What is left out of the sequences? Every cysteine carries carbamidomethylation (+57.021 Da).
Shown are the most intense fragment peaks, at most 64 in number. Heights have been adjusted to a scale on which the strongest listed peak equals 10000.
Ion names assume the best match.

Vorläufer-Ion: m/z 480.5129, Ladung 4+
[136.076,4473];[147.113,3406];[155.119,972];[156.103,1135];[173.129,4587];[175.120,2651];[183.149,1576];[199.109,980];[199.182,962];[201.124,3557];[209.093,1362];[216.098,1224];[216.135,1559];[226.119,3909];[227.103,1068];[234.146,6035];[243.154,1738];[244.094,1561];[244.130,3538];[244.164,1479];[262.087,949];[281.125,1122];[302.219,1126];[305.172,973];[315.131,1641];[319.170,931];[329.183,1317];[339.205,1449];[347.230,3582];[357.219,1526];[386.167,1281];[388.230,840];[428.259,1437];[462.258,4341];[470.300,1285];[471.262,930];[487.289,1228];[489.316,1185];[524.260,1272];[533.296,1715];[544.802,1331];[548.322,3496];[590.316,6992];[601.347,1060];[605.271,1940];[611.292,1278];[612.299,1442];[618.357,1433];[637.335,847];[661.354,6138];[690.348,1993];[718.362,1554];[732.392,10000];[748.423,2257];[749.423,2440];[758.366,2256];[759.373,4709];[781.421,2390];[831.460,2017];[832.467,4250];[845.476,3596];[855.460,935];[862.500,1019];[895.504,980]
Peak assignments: 147.113 (y1 +K), 234.146 (y2 +S), 347.230 (y3 +I), 462.258 (y4 +D), 533.296 (y5 +A), 590.316 (y6 +G), 661.354 (y7 +A), 732.392 (y8 +A), 845.476 (y9 +I), 487.289 (y10^2 +K), 544.802 (y11^2 +D), 601.347 (y12^2 +I), 262.087 (b2 +M[+15.9949]N), 605.271 (b5 +KSQ), 718.362 (b6 +L), 216.135 (y2-H2O), 244.094 (internal-GAD), 315.131 (internal-AGAD), 329.183 (internal-SQL), 470.300 (internal-LIDK)
Top hit: M[+15.9949]NKSQLIDKIAAGADISK
How sure: almost certain, 99%
PTMs: oxidation on M1
Calculated monoisotopic mass: 1918.0194 Da
Precursor mass error: +1.6 ppm
Backbone bonds with an ion: 14 of 17
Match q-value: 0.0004

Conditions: Protease: trypsin. Precursors were fragmented using HCD; instrument: Q Exactive HF.